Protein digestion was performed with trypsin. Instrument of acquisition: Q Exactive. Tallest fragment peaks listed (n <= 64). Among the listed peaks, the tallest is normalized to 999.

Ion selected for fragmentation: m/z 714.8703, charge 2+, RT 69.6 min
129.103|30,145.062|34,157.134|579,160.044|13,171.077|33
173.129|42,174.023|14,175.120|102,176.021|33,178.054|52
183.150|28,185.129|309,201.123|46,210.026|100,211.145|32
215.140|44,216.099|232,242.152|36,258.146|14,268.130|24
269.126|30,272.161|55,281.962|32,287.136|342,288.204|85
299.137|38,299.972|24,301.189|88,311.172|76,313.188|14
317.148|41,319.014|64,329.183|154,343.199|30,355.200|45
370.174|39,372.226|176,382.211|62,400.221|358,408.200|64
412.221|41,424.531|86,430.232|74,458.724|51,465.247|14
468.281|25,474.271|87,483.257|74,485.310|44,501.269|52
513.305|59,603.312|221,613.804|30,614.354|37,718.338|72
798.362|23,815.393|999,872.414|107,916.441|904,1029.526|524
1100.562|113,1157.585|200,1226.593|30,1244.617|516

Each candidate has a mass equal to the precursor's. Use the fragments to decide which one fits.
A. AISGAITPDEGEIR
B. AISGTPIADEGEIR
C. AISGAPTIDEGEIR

A fits best.

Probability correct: 99%
What each peak is: int(SG) (145.062) | a2 (157.134) | int(IS-CO) (173.129) | y1 (175.120) | b2 (185.129) | int(IS) (201.123) | int(IT) (215.140) | int(SGA) (216.099) | int(GAI) (242.152) | int(ISG) (258.146) | b3 (272.161) | y2 (288.204) | a4 (301.189) | b4-H2O (311.172) | b4 (329.183) | int(GAIT) (343.199) | a5 (372.226) | b5-H2O (382.211) | b5 (400.221) | y7^2 (408.200) | y8^2 (458.724) | y4 (474.271) | a6 (485.310) | b6 (513.305) | y5 (603.312) | y12-H2O^2 (613.804) | b7 (614.354) | y6 (718.338) | y7-NH3 (798.362) | y7 (815.393) | y8 (916.441) | y9 (1029.526) | y10 (1100.562) | y11 (1157.585) | y12 (1244.617)